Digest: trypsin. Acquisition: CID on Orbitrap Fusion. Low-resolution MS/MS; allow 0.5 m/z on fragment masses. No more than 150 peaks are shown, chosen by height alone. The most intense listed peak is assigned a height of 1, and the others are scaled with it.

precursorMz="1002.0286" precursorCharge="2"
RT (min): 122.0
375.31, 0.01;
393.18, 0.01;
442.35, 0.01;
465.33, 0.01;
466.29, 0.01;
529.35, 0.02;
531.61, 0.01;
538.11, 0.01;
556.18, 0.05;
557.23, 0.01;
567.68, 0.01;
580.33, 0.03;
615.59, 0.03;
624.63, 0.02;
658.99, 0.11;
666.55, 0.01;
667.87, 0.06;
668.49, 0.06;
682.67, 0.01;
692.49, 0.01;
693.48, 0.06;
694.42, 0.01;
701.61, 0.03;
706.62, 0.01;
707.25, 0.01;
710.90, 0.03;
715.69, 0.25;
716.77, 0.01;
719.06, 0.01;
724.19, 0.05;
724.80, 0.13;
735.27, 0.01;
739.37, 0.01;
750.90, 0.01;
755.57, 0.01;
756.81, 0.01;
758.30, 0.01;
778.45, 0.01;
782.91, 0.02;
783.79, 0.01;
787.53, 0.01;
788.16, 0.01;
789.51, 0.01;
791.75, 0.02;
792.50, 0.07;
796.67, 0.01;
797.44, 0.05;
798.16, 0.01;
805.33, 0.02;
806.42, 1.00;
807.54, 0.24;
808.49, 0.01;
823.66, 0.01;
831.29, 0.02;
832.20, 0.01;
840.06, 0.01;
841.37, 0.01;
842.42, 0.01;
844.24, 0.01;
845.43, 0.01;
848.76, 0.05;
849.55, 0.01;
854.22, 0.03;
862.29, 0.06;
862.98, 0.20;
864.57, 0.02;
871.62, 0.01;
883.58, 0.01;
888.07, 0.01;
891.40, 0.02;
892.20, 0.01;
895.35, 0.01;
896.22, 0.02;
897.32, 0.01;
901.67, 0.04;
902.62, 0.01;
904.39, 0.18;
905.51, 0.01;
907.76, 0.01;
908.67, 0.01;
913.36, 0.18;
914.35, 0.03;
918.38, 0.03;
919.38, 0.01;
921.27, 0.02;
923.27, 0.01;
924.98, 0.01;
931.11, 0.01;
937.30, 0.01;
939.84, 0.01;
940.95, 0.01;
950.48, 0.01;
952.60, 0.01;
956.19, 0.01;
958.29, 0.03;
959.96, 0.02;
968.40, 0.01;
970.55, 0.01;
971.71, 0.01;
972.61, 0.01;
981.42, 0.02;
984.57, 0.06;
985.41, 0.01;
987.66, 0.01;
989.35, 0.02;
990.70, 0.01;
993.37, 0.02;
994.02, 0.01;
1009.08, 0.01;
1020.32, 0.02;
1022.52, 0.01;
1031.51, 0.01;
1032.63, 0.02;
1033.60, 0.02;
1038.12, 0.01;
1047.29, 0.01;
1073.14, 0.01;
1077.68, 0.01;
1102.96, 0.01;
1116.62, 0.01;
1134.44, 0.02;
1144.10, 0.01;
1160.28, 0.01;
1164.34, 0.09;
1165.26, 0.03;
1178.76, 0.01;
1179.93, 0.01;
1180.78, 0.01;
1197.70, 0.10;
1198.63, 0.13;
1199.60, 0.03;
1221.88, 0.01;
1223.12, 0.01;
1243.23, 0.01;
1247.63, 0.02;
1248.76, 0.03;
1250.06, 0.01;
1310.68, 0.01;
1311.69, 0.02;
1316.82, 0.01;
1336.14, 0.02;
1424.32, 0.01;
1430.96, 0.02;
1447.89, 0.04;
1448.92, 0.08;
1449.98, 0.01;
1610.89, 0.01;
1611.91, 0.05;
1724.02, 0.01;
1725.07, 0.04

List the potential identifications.
[TMT6plex]-VHNLLPETNSLYITC[Carbamidomethyl], probability 99%

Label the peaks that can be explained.
806.42 -> b5 | 715.69 -> b11-H2O++ | 807.54 -> b5 isotope | 862.98 -> b13++ | 913.36 -> b14++ | 724.80 -> b11++ | 658.99 -> b10-H2O++ | 1197.70 -> y10 | 693.48 -> b4 | 556.18 -> y4 | 1447.89 -> b11 | 580.33 -> b3 | 1032.63 -> b7 | 557.23 -> y4 isotope | 694.42 -> b4 isotope